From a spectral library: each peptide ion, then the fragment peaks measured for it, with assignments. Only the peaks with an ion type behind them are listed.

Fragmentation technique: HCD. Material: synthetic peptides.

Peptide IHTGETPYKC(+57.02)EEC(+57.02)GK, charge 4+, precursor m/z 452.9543
110.072	4	Imm-H
129.103	35	y1-H2O
130.087	4	y1-NH3
131.082	3	internal TG-CO
136.076	10	Imm-Y
147.113	7	y1
159.077	6	internal TG
171.113	6	internal TP-CO
187.071	3	internal GE
199.108	4	internal TP
204.134	4	y2
233.129	13	internal PY-CO
251.150	18	b2
261.124	7	internal PY
320.159	4	b6²⁺
352.199	4	b3
364.165	10	y3
390.836	35	y9³⁺
409.220	4	b4
425.178	4	internal HTGE
448.452	12	parent-H2O⁴⁺
448.702	10	parent-NH3⁴⁺
455.691	8	y7²⁺
493.208	4	y4
510.270	5	a5
520.252	8	b5-H2O
537.223	23	y8²⁺
538.263	32	b5
576.745	8	y9-H2O²⁺
585.750	100	y9²⁺
621.300	7	b6-H2O
622.250	8	y5
636.270	3	y10²⁺
639.307	5	b6
782.280	11	y6
910.377	8	y7
1073.444	4	y8
Probability correct: 99%